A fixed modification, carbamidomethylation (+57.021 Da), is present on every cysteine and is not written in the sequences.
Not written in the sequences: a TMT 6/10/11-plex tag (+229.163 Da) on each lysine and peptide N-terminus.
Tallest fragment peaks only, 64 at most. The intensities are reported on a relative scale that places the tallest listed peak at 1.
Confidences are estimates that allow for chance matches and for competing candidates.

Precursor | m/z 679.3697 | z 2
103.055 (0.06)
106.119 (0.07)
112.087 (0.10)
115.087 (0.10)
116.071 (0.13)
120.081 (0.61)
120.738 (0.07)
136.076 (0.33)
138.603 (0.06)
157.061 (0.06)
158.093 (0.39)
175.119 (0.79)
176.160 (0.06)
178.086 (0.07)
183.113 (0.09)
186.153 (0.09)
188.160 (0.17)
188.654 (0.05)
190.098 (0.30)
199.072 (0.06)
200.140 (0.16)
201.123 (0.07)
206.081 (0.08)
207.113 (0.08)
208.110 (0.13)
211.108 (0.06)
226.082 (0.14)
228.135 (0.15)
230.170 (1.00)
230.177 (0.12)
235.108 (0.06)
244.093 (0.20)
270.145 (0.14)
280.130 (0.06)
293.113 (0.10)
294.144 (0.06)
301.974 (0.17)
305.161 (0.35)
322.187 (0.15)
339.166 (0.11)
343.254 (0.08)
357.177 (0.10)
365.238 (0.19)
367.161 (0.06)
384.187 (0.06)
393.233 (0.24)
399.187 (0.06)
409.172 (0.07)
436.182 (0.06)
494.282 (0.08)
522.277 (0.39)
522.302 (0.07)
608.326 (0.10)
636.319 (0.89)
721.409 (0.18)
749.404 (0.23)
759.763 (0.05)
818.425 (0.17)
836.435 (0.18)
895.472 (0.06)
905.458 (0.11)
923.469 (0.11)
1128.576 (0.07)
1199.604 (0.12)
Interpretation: YENLSSIFR
ID confidence: 99%
Elemental formula: C59[13C]4H97N14[15N]O18
Theoretical neutral mass: 1356.7241 Da
Precursor mass error: +0.6 ppm
Matched intensity: 72%
Bond coverage: 8 of 8
From protein: DNA polymerase delta subunit 2 (PolD2, Q9W088)
Organism: Drosophila melanogaster
Annotated peaks:
230.17 → cleaved tag
636.32 → b3
175.12 → y1
120.08 → imm(F)
522.28 → b2
158.09 → y1-NH3
305.16 → y2-NH3
136.08 → imm(Y)
393.23 → b1
749.40 → b4
244.09 → int EN
365.24 → a1
721.41 → a4
836.44 → b5
818.43 → b5-H2O
200.14 → int NL-CO
322.19 → y2
228.14 → int NL
226.08 → int EN-H2O
905.46 → b6-H2O
923.47 → b6
339.17 → int ENL-H2O
608.33 → a3
112.09 → imm(R-NH3)
357.18 → int ENL
183.11 → int LS-H2O
494.28 → a2
522.30 → y4
201.12 → int LS
895.47 → a6

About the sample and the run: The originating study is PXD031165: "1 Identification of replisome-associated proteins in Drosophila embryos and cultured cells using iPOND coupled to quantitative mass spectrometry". Species of origin: Drosophila melanogaster. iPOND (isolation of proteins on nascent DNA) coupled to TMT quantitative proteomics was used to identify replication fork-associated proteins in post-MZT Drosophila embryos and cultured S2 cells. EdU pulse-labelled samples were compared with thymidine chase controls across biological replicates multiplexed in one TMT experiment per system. Experimental condition: material: whole embryos; time: 3-5 h after egg laying (post-MZT); extract: iPOND streptavidin pull-down of EdU-labelled nascent chromatin; multiplexed conditions: EdU pulse and thymidine chase replicates. Protease: trypsin. Fragmentation used: HCD.